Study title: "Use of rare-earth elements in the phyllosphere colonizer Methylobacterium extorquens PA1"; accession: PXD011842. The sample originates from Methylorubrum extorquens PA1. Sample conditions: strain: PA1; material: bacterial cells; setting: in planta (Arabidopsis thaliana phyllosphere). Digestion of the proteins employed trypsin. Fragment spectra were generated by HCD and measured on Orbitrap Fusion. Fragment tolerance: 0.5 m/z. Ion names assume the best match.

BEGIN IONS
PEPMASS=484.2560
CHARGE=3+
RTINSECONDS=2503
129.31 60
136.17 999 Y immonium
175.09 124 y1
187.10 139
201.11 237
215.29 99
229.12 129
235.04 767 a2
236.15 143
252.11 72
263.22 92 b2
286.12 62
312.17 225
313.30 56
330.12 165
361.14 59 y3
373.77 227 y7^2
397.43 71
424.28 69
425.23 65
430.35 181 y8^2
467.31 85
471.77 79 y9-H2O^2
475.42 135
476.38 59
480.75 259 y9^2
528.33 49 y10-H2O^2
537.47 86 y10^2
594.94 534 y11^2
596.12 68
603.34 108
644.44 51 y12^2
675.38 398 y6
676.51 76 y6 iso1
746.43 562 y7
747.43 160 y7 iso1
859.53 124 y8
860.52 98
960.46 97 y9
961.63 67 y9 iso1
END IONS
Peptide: YVDLTIAGEKADR
Certainty: secure, 99%
Precursor error: -0.1 ppm; Intensity explained: 70%; Bond coverage: 9 of 12